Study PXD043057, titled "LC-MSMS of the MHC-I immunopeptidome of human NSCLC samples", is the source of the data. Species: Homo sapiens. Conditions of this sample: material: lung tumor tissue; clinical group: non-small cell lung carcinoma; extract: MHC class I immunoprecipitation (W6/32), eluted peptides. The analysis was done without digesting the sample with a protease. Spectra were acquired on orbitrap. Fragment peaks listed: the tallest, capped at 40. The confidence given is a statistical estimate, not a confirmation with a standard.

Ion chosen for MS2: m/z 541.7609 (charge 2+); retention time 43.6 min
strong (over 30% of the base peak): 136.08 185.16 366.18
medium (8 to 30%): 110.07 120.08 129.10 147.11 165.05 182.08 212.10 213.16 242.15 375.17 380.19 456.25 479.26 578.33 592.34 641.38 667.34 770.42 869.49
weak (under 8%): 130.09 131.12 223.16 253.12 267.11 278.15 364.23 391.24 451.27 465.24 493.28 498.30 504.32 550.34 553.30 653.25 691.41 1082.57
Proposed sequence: IQVDPNYAY
Conf.: near certain
Molecular formula: C50H71N11O16 | Precursor error: -0.7 ppm | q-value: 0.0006 | Taxon: Homo sapiens | Measured neutral mass: 1081.507 Da | Order taken from the database: I1-Q2, V3-D4
Identified fragments: 182.08 (y1), 253.12 (y2), 242.15 (b2), 456.25 (b4), 553.30 (b5), 667.34 (b6), 375.17 (int PNY), 136.08 (Y immonium)
Probably co-isolated: IVVEHIIMK [z=2] - 147.11 (y1), 213.16 (b2), 278.15 (y2), 391.24 (y3), 504.32 (y4), 578.33 (b5), 641.38 (y5), 691.41 (b6), 770.42 (y6), 869.49 (y7)